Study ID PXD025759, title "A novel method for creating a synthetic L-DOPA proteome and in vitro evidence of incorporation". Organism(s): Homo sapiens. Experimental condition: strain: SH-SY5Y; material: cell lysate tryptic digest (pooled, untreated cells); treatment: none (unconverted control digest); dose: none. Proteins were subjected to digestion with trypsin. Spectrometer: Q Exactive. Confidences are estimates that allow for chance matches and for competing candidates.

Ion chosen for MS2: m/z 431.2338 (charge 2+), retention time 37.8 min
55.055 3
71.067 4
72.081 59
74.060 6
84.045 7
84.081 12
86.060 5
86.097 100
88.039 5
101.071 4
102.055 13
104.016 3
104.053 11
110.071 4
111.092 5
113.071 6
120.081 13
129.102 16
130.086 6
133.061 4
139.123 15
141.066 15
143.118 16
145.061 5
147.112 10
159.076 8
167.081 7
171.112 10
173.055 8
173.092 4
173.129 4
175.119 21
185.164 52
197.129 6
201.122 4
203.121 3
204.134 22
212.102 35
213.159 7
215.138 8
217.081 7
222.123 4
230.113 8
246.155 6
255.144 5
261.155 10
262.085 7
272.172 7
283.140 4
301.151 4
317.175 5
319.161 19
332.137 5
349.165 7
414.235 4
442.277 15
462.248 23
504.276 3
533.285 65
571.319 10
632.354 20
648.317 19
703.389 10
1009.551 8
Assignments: 175.12: y1 +R; 349.17: y2 +C[Propionamide]; 462.25: y3 +I; 533.29: y4 +A; 632.35: y5 +V; 703.39: y6 +A; 159.08: b2 +GT; 230.11: b3 +A; 332.14: y2-17; 141.07: b2-18; 212.10: b3-18; 143.12: AV-28 internal; 171.11: AV internal; 173.09: TA internal; 72.08: immonium V; 74.06: immonium T; 86.10: immonium L/I
Plausible peptides:
  GTAVAIC[Propionamide]R | 99%
Modified residues: propionamide on C7 | Calculated mass: 860.4538 Da | Share of listed intensity explained: 50% | Backbone bonds with an ion: 6 of 7 | Neutral mass: 860.453 Da | Order taken from the database: G1-T2